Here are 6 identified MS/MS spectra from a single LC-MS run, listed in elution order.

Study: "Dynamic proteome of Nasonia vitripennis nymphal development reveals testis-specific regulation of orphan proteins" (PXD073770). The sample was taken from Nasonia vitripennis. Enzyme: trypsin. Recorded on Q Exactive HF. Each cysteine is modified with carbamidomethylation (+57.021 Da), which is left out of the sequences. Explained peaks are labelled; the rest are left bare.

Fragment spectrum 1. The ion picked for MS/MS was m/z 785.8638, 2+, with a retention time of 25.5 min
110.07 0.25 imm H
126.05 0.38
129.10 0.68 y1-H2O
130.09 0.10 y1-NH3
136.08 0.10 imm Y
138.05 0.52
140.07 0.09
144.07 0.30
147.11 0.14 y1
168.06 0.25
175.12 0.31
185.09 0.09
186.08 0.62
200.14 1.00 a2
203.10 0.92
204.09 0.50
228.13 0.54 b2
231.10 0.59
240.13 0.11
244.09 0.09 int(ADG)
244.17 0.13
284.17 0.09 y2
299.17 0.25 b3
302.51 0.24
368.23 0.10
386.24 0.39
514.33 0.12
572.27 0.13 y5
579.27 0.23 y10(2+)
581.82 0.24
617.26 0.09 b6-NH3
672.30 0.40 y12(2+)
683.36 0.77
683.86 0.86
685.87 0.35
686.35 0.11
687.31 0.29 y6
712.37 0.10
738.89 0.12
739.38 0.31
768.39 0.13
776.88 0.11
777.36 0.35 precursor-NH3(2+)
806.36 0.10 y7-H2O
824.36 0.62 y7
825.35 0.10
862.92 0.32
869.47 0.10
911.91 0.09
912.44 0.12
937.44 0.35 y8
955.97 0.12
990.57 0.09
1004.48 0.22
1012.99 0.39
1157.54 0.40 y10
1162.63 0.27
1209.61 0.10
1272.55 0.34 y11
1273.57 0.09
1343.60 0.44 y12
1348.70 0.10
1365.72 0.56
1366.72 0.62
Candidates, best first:
#1 NLADGYIHDSNSHK (secure, 99%)
Precursor mass error: -2.6 ppm | Source protein: Ebony (100679908, A0A7M7GEG5)

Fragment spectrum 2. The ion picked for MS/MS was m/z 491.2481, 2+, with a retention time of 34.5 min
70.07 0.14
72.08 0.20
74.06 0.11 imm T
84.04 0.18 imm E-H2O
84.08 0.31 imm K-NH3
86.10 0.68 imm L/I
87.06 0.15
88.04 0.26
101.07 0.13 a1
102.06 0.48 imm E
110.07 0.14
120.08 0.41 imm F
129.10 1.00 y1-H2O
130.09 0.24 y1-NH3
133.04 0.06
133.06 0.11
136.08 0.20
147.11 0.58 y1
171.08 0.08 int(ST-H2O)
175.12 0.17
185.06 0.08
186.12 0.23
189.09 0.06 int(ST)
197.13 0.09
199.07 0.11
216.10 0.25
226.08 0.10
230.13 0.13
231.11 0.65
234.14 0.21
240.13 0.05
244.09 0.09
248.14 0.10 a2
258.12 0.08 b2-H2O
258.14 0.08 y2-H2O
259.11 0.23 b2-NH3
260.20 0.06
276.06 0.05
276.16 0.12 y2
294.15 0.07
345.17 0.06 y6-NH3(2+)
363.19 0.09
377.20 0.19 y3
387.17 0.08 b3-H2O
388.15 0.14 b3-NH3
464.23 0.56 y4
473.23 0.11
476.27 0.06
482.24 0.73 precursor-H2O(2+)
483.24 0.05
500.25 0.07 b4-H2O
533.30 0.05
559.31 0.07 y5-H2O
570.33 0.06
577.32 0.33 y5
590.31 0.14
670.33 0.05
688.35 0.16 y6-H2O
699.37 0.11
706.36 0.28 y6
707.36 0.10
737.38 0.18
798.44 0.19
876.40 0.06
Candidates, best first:
#1 QFELSTEK (secure, 99%)
Precursor mass error: +0.2 ppm | Source protein: CCHC-type domain-containing protein (100116612, A0A7M7G1J8)

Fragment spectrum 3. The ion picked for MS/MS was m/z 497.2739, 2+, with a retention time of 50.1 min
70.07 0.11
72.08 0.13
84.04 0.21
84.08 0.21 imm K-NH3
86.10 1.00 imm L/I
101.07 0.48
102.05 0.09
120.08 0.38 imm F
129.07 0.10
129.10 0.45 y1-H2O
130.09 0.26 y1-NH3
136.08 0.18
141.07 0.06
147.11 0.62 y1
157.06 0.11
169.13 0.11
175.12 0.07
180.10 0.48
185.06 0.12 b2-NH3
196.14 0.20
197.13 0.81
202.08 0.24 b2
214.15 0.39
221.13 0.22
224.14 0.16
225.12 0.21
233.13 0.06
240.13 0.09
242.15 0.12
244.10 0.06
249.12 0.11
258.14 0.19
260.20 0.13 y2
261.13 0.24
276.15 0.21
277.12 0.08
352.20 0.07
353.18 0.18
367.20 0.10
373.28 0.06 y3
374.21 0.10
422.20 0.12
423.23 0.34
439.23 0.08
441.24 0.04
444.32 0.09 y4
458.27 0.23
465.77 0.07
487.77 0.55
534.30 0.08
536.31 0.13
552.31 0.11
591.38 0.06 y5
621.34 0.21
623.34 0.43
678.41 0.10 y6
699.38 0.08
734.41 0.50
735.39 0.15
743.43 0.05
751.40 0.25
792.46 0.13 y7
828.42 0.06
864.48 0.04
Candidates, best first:
#1 SNNSFALLK (secure, 99%)
Precursor mass error: +4.2 ppm
Likely interfering peptide: QLQSLFEK (2+), giving 242.15 = b2, 276.15 = y2, 423.23 = y3, 536.31 = y4, 623.34 = y5, 751.40 = y6, 864.48 = y7

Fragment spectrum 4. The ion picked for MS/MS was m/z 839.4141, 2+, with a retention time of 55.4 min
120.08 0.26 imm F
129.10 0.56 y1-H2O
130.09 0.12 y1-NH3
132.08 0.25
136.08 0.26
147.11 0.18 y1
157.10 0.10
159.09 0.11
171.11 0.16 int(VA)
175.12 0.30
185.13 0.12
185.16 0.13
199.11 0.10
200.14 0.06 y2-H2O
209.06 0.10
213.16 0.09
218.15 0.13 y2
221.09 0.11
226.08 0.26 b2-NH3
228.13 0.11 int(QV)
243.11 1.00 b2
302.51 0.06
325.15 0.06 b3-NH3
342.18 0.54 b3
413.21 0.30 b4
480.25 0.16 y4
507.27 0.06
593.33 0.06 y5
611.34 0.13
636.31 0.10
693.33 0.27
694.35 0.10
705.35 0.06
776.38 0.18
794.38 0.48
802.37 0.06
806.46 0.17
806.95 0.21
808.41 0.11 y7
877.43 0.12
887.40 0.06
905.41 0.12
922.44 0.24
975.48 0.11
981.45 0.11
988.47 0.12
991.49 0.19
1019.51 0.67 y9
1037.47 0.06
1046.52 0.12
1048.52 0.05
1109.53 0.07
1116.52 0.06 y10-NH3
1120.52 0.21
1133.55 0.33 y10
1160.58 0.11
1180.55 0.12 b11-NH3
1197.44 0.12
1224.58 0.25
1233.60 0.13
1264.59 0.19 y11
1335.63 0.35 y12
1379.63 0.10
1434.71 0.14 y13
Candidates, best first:
#1 NQVAMNPNNTIFDAK via the M+1 peak (probable, 90%)

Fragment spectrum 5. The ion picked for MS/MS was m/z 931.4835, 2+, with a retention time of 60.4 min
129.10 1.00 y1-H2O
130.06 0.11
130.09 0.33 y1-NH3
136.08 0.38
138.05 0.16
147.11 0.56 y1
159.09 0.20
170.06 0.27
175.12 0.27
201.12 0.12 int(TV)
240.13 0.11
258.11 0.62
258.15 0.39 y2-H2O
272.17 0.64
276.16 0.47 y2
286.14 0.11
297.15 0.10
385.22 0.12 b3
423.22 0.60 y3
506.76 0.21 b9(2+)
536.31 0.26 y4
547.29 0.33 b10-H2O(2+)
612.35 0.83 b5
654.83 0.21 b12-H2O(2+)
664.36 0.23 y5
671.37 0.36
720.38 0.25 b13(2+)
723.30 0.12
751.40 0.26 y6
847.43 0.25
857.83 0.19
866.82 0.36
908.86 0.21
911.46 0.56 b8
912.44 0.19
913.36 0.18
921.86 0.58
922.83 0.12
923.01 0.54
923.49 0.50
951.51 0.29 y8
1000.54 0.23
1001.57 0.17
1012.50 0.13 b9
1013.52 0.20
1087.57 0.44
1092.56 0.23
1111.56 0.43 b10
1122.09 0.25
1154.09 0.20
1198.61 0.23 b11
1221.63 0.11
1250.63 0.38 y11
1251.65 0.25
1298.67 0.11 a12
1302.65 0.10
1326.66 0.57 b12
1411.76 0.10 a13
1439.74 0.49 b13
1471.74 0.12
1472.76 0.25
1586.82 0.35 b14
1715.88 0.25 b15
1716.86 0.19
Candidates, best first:
#1 RVEVQPSDTVSQLFEK (secure, 99%)
Precursor mass error: -3.1 ppm

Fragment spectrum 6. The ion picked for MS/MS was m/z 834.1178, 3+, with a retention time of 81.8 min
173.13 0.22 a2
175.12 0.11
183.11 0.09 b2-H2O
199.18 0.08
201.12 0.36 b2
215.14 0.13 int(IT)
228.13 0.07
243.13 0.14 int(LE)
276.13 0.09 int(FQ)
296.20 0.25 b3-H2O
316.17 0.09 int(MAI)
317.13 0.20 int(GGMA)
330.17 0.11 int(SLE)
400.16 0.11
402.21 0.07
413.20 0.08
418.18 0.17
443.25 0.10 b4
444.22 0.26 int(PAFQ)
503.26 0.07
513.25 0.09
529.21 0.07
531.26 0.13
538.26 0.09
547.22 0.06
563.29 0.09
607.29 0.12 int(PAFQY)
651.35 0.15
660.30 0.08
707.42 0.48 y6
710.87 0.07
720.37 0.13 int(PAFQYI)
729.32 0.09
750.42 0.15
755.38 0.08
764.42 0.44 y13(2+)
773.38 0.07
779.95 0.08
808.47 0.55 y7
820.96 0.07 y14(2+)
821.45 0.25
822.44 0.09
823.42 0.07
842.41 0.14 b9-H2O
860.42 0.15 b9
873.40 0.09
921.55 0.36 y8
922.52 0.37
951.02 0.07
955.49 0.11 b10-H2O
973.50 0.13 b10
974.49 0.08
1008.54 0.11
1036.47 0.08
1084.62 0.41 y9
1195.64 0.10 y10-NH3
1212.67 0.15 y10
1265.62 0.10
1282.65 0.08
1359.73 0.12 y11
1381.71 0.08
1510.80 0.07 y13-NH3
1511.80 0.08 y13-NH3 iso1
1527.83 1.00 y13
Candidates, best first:
#1 ISLETGGMAIPAFQYITPNHIVK (probable, 90%)
Precursor mass error: +4.8 ppm